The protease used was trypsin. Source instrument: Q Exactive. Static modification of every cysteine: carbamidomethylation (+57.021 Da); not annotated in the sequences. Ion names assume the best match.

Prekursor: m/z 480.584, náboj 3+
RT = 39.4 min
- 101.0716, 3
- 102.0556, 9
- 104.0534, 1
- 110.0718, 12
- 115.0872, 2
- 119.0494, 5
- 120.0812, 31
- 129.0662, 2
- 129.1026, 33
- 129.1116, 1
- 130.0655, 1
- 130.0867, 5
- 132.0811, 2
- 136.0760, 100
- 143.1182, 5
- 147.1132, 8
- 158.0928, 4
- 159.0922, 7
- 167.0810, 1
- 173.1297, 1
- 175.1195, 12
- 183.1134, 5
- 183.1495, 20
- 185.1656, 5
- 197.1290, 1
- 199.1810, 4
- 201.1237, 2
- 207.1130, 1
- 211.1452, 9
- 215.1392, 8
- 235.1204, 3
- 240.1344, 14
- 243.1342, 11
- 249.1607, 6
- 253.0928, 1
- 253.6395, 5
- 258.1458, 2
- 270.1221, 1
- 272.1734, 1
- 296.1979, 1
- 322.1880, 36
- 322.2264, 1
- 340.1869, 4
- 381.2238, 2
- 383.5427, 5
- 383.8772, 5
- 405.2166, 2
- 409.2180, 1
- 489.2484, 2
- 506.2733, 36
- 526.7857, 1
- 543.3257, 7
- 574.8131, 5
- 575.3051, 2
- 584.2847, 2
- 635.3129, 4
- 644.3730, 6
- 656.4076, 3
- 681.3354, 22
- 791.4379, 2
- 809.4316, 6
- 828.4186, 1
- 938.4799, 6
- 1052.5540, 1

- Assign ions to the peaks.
  y1+ 175.1195, y2+ 322.1880, y4+ 584.2847, y5+ 681.3354, y6+ 809.4316, y6++ 405.2166, y7+ 938.4799, y9++ 574.8131, y9+++ 383.5427, b2+ 129.0662, y1-NH3+ 158.0928, a2+ 101.0716, int PL-CO 183.1495, int PL 211.1452, int LE-CO 215.1392, int EK-H2O 240.1344, int LE 243.1342, int EK 258.1458, int PLE 340.1869, imm. E 102.0556, imm. F 120.0812, imm. Y 136.0760, y9+++ 13C 383.8772

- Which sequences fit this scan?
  {"AGYPLEKPFDFR": "almost certain, 99%"}